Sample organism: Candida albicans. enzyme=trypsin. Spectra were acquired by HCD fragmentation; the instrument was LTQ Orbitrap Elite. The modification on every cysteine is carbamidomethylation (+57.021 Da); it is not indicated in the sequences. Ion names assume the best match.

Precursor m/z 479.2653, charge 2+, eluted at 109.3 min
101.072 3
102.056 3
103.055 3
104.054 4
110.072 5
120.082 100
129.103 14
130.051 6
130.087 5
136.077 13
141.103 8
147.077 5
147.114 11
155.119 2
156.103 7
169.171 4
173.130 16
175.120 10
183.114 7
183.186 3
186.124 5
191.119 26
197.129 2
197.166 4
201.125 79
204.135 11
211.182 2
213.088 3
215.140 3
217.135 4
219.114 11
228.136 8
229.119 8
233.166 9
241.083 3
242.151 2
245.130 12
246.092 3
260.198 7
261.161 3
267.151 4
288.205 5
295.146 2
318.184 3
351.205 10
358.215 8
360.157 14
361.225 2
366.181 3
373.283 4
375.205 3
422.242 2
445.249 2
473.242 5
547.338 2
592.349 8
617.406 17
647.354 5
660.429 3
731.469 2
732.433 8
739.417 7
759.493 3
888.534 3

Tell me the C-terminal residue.
Lysine, written K.

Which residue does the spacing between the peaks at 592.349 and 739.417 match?
Gap 147.068: phenylalanine (F), residue mass 147.068.

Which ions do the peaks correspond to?
y1+	147.114
y2+	204.135
y3+	351.205
y4+	422.242
y6+	592.349
y7+	739.417
b2+	219.114
b3+	366.181
y1-H2O+	129.103
y1-NH3+	130.087
y2-H2O+	186.124
a2+	191.119
int(IGA)	242.151
int(FIG)	318.184
F immonium	120.082

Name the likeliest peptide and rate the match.
AFFIGAFGK
Match confidence: 99%

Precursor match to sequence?
The expected m/z is 479.2633, making the error +4.2 ppm.

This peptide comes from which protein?
Mitochondrial thiamine pyrophosphate carrier 1 (CAALFM_C304630WA, Q5ANI2), residues 248 to 256.

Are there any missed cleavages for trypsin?
Missed sites: 0.